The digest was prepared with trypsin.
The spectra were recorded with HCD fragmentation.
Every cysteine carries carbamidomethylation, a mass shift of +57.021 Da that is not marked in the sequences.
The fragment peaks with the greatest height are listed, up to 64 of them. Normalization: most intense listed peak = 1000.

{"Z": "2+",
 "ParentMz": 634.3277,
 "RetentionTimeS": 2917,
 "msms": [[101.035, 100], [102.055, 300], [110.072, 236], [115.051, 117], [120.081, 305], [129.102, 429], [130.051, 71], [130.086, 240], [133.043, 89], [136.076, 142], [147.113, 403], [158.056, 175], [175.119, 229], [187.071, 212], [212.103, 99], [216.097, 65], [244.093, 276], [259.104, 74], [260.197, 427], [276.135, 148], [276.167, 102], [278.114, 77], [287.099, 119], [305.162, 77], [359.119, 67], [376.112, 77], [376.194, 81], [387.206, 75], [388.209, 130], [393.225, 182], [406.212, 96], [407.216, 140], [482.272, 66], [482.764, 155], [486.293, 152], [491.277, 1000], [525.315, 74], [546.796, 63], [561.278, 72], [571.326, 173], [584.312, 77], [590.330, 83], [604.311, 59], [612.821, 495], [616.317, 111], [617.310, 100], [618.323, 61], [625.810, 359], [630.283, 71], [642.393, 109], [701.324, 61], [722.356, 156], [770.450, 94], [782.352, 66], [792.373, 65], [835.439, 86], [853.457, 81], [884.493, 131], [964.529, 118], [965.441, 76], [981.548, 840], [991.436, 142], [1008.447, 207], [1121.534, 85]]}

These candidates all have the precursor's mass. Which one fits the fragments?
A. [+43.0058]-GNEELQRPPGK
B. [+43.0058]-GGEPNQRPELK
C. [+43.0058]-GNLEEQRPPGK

B, sequence [+43.0058]-GGEPNQRPELK.

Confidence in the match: 0.99
Assignments: 147.113 y1, 260.197 y2, 486.293 y4, 642.393 y5, 770.450 y6, 884.493 y7, 981.548 y8, 491.277 y8 2+, 584.312 y10 2+, 101.035 b1, 158.056 b2, 287.099 b3, 782.352 b7, 1008.447 b9, 1121.534 b10, 129.102 y1-H2O, 130.086 y1-NH3, 964.529 y8-NH3, 482.272 y8-H2O 2+, 482.764 y8-NH3 2+, 546.796 y9-H2O 2+, 259.104 a3, 625.810 precursor-NH3 2+, 187.071 internal GE, 212.103 internal PN, 722.356 internal PNQRPE, 102.055 E immonium